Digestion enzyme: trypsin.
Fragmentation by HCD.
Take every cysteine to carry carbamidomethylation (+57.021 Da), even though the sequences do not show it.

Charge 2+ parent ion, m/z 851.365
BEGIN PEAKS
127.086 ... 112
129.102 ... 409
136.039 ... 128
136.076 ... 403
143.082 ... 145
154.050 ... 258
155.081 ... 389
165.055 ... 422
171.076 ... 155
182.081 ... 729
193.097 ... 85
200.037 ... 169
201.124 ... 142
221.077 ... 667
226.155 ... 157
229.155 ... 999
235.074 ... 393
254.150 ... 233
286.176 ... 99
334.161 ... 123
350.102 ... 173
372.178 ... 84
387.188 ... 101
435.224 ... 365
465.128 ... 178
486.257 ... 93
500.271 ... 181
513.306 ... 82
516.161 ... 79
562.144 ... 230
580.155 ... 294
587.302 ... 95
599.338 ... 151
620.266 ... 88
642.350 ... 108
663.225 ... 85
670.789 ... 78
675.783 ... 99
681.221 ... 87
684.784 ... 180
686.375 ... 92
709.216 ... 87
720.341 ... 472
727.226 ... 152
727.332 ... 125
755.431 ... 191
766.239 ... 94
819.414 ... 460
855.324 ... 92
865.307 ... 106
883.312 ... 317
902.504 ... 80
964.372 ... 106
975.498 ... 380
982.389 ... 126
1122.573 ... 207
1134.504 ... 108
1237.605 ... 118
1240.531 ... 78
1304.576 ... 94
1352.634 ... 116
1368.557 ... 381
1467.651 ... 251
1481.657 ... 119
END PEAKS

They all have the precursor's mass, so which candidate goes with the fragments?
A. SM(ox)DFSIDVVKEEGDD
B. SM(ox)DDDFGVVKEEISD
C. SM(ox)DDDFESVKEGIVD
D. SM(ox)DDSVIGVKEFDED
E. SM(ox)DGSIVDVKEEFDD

Option B.

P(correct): 0.99
Peaks accounted for:
171.076 b2-CH4SO
201.124 internal IS
221.077 y2
235.074 b2
334.161 y3
350.102 b3
372.178 internal EEI
387.188 internal KEE
465.128 b4
486.257 internal VKEE
500.271 internal KEEI
516.161 b5-CH4SO
562.144 b5-H2O
580.155 b5
620.266 b11++
663.225 b6-CH4SO
675.783 b12-H2O++
684.784 b12++
709.216 b6-H2O
720.341 y6
727.226 b6
766.239 b7-H2O
819.414 y7
855.324 a8
865.307 b8-H2O
883.312 b8
964.372 b9-H2O
975.498 y9
982.389 b9
1122.573 y10
1237.605 y11
1352.634 y12
1368.557 b12
1467.651 y13
1481.657 b13